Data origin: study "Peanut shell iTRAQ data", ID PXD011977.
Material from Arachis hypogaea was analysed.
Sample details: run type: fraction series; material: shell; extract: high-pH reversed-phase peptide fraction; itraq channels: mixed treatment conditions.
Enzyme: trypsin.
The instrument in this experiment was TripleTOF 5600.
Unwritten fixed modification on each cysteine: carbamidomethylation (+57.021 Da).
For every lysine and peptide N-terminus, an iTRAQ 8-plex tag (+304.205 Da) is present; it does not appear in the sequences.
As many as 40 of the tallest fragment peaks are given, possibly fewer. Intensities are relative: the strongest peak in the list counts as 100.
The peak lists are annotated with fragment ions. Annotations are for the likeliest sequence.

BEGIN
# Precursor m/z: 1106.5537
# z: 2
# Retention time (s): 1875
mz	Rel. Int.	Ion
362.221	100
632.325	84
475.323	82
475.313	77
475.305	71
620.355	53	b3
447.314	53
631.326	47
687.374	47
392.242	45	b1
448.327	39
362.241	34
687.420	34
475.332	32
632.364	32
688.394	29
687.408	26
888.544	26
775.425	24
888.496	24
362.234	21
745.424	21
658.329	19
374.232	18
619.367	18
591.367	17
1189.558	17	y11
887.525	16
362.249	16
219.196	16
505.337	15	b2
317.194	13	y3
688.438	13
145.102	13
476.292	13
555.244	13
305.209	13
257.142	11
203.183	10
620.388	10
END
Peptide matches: {"SIDGGAAFGFPETPEDAAR": 0.90}
Mods: only the fixed ones
Elemental formula: C90[13C]7H146N25[15N]O33
Theoretical neutral mass: 2211.0751 Da
Precursor mass error: +8.0 ppm
Matched intensity: 11%
Bonds covered: 5 of 18
Observed mass: 2211.093 Da
Residues the ladder does not order: G4-F8, G9-D16, A17-R19